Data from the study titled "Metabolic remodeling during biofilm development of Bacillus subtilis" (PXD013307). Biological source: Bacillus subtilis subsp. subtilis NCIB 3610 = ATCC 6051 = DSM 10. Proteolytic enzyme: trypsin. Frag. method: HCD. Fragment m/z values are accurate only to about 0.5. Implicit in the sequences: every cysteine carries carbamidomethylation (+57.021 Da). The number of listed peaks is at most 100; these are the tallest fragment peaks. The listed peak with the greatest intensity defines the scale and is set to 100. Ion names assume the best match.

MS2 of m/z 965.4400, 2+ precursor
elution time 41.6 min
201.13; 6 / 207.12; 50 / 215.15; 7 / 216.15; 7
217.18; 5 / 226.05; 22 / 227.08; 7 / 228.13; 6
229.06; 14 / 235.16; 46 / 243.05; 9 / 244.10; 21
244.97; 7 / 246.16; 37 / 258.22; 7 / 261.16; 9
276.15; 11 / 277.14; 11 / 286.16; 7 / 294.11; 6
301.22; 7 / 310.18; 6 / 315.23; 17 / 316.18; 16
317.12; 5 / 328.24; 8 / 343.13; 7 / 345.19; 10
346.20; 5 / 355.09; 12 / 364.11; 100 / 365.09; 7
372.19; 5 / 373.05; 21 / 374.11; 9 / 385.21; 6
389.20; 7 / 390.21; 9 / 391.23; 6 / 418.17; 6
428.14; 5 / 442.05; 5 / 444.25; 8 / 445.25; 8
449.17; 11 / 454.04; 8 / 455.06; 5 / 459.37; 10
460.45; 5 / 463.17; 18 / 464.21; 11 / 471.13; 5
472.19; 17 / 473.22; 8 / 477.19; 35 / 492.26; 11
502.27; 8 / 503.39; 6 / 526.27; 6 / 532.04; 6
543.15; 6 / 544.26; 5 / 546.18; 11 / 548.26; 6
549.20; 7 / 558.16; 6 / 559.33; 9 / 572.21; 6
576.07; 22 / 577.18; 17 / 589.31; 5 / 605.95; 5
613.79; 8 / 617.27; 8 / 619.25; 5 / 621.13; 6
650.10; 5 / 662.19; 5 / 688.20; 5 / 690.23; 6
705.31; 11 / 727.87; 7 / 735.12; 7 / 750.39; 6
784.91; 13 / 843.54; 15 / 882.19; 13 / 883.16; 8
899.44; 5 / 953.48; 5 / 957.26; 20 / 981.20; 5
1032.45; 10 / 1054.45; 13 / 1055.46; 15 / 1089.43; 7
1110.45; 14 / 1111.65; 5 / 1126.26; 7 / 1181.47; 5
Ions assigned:
276.15  y2+
492.26  y4+
621.13  y5+
882.19  y7+
1054.45  y9+
244.10  b3+
343.13  b4+
472.19  b5+
226.05  b3-H2O+
315.23  a4+
444.25  a5+
883.16  y7+ isotope
Best match: VSGVEVFSAGDFNESEEK - 0.90
Mods: none
Molecular formula: C83H124N20O33
Mass error: +0.8 ppm
Order not shown by the fragments: V1-G3, V6-A9, G10-D11, F12-N13, S15-E16, E17-K18